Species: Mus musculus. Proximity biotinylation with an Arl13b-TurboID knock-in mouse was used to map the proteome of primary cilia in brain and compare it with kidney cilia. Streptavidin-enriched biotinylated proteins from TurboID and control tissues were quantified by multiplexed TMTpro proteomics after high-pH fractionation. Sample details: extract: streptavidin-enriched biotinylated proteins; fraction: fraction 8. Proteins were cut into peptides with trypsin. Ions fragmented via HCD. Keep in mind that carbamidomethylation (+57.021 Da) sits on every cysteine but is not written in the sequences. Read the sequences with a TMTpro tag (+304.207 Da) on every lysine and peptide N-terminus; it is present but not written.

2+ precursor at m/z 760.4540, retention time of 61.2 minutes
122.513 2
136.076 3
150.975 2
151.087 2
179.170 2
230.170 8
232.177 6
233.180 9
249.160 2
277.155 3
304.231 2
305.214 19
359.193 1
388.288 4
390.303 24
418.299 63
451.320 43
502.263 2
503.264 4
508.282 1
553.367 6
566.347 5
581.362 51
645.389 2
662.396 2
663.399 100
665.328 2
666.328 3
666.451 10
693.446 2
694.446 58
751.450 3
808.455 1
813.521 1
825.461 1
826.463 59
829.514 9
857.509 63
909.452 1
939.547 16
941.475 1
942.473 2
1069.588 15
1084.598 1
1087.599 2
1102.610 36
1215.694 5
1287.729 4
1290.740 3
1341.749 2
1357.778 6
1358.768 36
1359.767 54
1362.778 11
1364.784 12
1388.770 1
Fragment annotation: y1 +K (451.32); y2 +D (566.35); y3 +P (663.40); y4 +Y (826.46); y5 +I (939.55); y6 +Y (1102.61); b1 +I (418.30); b2 +Y (581.36); b3 +I (694.45); b4 +Y (857.51); b6 +PD (1069.59); y3-H2O (645.39); y4-H2O (808.46); y6-H2O (1084.60); a1 (390.30); a2 (553.37); a3 (666.45); a4 (829.51); parent-H2O++ (751.45); internal YI-CO (249.16); internal YI (277.16); Y immonium (136.08); whole tag (305.21)
Leading candidate: IYIYPDK 0.99
Mods: only the fixed ones; Elemental formula: C61[13C]14H116N10[15N]4O18; Error: -0.6 ppm; Backbone bonds with an ion: 6 of 6; Protein match: E3 ubiquitin-protein ligase HECTD3 (Hectd3, Q3U487)